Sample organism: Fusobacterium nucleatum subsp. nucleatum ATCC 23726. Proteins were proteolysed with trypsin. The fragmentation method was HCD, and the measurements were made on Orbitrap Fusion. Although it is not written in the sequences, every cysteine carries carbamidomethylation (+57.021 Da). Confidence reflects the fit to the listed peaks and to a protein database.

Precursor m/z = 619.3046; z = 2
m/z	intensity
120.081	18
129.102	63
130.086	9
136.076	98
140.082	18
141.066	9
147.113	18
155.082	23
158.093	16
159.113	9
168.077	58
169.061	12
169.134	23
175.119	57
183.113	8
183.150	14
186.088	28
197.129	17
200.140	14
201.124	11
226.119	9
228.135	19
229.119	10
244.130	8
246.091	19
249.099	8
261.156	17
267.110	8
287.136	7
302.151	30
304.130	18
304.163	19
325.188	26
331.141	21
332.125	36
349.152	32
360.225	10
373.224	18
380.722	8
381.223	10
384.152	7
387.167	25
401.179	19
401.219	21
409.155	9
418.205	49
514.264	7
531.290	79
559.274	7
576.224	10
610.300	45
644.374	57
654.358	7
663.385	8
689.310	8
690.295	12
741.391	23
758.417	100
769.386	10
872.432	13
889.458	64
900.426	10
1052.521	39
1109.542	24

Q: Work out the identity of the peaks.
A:
y1	175.12
y2	304.16
y3	418.21
y4	531.29
y5	644.37
y6	758.42
y7	889.46
y8	1052.52
y9	1109.54
b2	186.09
b3	349.15
y2-NH3	287.14
y3-NH3	401.18
y4-NH3	514.26
y6-NH3	741.39
y7-NH3	872.43
b2-H2O	168.08
b2-NH3	169.06
b3-H2O	331.14
b3-NH3	332.13
b5-H2O	576.22
b6-H2O	689.31
b6-NH3	690.30
a2	158.09
prec-H2O++	610.30
internal-NL-CO	200.14
internal-NL	228.14
internal-MN	246.09
internal-YMN	409.16
immonium Y	136.08

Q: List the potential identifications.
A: QGYMNLLNER (almost certain, 99%)